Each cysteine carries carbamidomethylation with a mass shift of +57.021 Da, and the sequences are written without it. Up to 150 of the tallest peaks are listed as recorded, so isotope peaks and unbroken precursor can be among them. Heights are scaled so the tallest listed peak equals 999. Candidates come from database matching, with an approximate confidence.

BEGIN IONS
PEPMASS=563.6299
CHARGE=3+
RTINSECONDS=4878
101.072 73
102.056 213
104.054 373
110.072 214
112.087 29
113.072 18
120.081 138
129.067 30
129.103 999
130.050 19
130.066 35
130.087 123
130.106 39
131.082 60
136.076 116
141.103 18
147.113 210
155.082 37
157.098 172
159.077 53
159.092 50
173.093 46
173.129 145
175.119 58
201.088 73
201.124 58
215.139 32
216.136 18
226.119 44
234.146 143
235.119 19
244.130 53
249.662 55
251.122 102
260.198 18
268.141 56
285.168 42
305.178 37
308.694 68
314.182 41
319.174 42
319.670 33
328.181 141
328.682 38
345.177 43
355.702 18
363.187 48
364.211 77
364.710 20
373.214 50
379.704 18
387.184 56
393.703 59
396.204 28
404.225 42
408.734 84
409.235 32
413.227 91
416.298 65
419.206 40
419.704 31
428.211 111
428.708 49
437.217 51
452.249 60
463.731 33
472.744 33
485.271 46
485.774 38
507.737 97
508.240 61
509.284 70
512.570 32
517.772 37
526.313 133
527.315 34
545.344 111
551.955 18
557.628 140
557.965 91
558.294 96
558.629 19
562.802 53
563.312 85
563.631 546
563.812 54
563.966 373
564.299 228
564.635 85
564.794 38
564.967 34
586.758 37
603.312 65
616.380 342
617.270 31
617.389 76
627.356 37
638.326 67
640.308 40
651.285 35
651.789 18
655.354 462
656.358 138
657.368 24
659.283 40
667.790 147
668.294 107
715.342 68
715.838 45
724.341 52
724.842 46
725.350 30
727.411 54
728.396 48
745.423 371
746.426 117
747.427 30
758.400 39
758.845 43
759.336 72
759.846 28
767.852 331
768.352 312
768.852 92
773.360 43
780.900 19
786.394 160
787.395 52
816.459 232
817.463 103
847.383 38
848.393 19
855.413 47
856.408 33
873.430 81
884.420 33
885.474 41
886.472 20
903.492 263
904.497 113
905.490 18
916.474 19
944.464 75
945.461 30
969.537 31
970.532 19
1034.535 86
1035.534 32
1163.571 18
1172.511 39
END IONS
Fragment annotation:
147.113 → y1 +K
260.198 → y2 +L
416.298 → y3 +R
545.344 → y4 +E
616.380 → y5 +A
308.694 → y5++
745.423 → y6 +E
373.214 → y6++
816.459 → y7 +A
408.734 → y7++
903.492 → y8 +S
452.249 → y8++
1034.535 → y9 +M
517.772 → y9++
1163.571 → y10 +E
285.168 → b2 +QR
413.227 → b3 +Q
526.313 → b4 +L
655.354 → b5 +E
328.181 → b5++
786.394 → b6 +M
393.703 → b6++
873.430 → b7 +S
437.217 → b7++
944.464 → b8 +A
715.342 → b12++
129.103 → y1-H2O
130.087 → y1-NH3
727.411 → y6-H2O
728.396 → y6-NH3
364.211 → y6-H2O++
885.474 → y8-H2O
268.141 → b2-NH3
396.204 → b3-NH3
509.284 → b4-NH3
638.326 → b5-NH3
319.174 → b5-H2O++
319.670 → b5-NH3++
855.413 → b7-H2O
428.211 → b7-H2O++
463.731 → b8-H2O++
101.072 → a1
627.356 → a5
758.400 → a6
916.474 → a8
557.628 → precursor-H2O+++
563.631 → precursor+++
131.082 → int(SA-CO)
159.077 → int(SA)
173.093 → int(AE-CO)
201.088 → int(AE)
102.056 → imm E
104.054 → imm M
112.087 → imm R-NH3
328.682 → b5++ 13C
364.710 → y6-H2O++ 13C
409.235 → y7++ 13C
527.315 → b4 13C
557.965 → precursor-H2O+++ 13C
558.294 → precursor-H2O+++ 13C2
558.629 → precursor-H2O+++ 13C3
563.966 → precursor+++ 13C
564.299 → precursor+++ 13C2
564.635 → precursor+++ 13C3
656.358 → b5 13C
715.838 → b12++ 13C
746.426 → y6 13C
747.427 → y6 13C2
787.395 → b6 13C
817.463 → y7 13C
886.472 → y8-H2O 13C
904.497 → y8 13C
945.461 → b8 13C
1035.534 → y9 13C
Shortlist:
  QRQLEMSAEAERLK, probability 99%
Precursor mass error: +0.2 ppm | Explained intensity: 65% | Bond coverage: 12 of 13 | Stretches of unproven order: Q1-R2

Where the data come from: Sample: Homo sapiens. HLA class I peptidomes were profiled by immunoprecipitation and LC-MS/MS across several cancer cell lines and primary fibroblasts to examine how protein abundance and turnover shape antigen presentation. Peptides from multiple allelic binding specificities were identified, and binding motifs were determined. Fragmented using HCD.